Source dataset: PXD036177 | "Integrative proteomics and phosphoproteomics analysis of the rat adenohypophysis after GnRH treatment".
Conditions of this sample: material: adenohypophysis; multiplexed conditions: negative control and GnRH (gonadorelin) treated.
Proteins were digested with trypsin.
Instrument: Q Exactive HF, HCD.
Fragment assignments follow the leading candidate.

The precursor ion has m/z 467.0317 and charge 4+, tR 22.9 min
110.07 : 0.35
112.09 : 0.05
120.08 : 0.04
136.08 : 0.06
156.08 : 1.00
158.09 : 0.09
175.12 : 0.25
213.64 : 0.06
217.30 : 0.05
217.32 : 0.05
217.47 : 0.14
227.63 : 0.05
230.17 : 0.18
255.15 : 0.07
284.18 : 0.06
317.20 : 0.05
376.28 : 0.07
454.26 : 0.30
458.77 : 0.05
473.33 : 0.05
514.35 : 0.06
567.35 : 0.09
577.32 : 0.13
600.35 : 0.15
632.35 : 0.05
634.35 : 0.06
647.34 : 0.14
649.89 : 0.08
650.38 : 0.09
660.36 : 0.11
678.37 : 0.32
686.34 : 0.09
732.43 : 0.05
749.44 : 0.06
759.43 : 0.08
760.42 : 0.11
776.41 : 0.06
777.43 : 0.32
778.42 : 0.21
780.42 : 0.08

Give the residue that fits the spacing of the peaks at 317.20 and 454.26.
It works out to 137.06, which fits histidine (H) (residue mass 137.06).

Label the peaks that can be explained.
{"imm(H)": 110.07, "imm(R-NH3)": 112.09, "y1-NH3": 158.09, "y1": 175.12, "b2++": 227.63, "whole tag": 230.17, "b3++": 284.18, "b1": 317.20, "b2": 454.26, "int(GVK[+229.1629])": 514.35, "b3": 567.35, "y9++": 600.35, "y10++": 649.89, "y6": 686.34}

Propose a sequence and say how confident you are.
[+229.1629]-SHLVGVK[+229.1629]PVEADR
ID confidence: 0.99

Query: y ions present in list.
y1, y6, y9 and y10.

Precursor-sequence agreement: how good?
The theoretical m/z is 467.0307, which gives an error of +2.2 ppm.